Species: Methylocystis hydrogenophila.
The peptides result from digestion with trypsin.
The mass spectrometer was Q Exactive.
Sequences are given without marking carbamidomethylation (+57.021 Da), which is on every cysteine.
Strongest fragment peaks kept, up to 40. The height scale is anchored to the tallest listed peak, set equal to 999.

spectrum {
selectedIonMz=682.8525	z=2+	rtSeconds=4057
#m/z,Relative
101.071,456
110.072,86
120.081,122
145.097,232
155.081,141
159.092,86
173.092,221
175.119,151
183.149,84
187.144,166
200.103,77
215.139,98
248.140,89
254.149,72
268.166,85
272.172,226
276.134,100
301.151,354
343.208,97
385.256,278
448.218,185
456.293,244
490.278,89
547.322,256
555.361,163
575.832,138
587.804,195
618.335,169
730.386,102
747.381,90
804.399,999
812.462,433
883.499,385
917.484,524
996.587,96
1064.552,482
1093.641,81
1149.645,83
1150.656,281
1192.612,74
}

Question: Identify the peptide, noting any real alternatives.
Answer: {"TAQFIGEQFAPR": 0.99}

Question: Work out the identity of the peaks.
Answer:
y7	804.399
y8	917.484
y9	1064.552
Imm-Q	101.071
b3	301.151
a2	145.097
y2	272.172
b2	173.092
y10-18^2	587.804
b4	448.218
y1	175.119
b2-18	155.081
Imm-F	120.081
internal QF	276.134
y3	343.208
y4	490.278
internal QF-28	248.140
internal AQ	200.103
y10	1192.612